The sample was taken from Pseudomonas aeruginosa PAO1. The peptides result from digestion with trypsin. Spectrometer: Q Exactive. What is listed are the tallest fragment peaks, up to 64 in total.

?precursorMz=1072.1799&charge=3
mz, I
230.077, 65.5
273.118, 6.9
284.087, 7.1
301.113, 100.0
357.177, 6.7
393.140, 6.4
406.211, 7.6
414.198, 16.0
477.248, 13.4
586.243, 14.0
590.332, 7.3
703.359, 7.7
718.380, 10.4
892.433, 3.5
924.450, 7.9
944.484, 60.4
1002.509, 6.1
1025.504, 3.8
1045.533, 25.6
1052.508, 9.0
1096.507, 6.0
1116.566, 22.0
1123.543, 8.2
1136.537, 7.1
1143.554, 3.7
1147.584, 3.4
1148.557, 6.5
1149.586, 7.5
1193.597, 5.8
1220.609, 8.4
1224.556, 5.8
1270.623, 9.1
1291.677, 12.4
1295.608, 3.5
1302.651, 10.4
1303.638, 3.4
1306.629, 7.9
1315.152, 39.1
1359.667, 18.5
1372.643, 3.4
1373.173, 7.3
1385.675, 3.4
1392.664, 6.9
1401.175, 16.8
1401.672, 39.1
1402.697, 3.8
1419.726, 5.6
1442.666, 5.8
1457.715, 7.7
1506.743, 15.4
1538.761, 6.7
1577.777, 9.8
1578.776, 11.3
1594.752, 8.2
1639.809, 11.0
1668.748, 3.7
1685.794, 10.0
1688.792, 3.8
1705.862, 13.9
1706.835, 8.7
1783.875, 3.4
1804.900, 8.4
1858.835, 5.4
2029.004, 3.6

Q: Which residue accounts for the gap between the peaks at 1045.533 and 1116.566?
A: The interval measures 71.033 and matches alanine (A), residue mass 71.037.

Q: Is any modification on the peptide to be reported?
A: The answer is no.

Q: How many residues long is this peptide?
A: 29 amino acid residues.

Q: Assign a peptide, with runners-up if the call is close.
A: NDALGDPFINESHVQAFGWATPEQLAQMK
Chance of being right: 99%

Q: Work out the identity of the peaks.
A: y3 406.21, y4 477.25, y5 590.33, y8 944.48, y9 1045.53, y10 1116.57, y11 1302.65, y12 1359.67, y13 1506.74, y14 1577.78, y16 1804.90, y18 2029.00, y20^2+ 1136.54, y23^2+ 1315.15, y24^2+ 1372.64, y25^2+ 1401.18, y26^2+ 1457.72, b2 230.08, b3 301.11, b4 414.20, b6 586.24, y15-17 1688.79, y23-17^2+ 1306.63, y25-17^2+ 1392.66, b3-17 284.09, a3 273.12, int(INE) 357.18, y25^2+ iso1 1401.67, y14 iso1 1578.78

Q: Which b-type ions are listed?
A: b2, b3, b4 and b6.

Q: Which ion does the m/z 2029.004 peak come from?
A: m/z 2029.004 is due to y18, that is, the last 18 residues (SHVQAFGWATPEQLAQMK), charge 1+.

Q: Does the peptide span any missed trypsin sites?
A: The peptide contains none.

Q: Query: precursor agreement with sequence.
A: The theoretical m/z is 1072.1803, which gives an error of -0.3 ppm.